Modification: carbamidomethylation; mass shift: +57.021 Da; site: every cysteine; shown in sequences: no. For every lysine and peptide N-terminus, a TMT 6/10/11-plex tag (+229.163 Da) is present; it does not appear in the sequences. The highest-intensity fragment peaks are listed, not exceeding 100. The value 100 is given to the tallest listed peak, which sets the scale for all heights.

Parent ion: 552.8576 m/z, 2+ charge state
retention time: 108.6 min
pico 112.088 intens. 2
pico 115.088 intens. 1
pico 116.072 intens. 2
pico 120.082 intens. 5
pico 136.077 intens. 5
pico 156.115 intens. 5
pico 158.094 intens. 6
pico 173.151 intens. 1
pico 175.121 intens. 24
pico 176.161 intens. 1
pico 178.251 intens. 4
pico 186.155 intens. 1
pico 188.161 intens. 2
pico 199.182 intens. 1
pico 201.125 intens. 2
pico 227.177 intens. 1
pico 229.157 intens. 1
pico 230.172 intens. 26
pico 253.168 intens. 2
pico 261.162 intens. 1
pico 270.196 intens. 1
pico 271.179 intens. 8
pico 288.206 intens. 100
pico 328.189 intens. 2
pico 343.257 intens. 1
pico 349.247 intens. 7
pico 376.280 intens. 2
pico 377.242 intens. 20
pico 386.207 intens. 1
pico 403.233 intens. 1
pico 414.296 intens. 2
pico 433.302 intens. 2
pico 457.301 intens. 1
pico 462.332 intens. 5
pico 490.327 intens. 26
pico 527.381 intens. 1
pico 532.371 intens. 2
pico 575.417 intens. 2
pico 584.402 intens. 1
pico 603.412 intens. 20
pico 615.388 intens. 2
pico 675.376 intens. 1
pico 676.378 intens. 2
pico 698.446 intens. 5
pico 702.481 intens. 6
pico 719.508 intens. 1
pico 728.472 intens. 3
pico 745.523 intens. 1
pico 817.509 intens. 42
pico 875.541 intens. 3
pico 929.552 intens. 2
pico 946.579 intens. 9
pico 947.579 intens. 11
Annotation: 175.121 y1 +R, 288.206 y2 +L, 403.233 y3 +D, 615.388 y5 +IV, 728.472 y6 +L, 377.242 b1 +F, 490.327 b2 +L, 603.412 b3 +I, 702.481 b4 +V, 817.509 b5 +D, 158.094 y1-NH3, 270.196 y2-H2O, 271.179 y2-NH3, 386.207 y3-NH3, 349.247 a1, 462.332 a2, 575.417 a3, 199.182 internal-LI-CO, 227.177 internal-LI, 328.189 internal-IVD, 112.088 immonium R-NH3, 120.082 immonium F, 230.172 whole tag
Proposed peptides:
#1 FLIVDLR (prob. 99%)
Formula: C50[13C]4H90N11[15N]O12 | Calculated mass: 1103.6906 Da | Precursor mass error: +9.1 ppm | Share of listed intensity explained: 80% | Backbone bonds with an ion: 6 of 6 | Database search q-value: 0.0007 | Source protein: phospholipase D (Dhaf_2987, B8FYT7) | Species: Desulfitobacterium hafniense | Precursor neutral mass: 1103.701 Da | Residues whose order the peaks leave open: none

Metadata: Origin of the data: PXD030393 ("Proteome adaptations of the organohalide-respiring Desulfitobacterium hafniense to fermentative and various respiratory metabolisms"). The sample material stems from Desulfitobacterium hafniense DCB-2. The sample: strain: DCB-2; material: cells; extract: OFF-Gel peptide fraction; fraction: 07. The peptides result from digestion with trypsin. Which instrument and fragmentation? Orbitrap Fusion Lumos and HCD.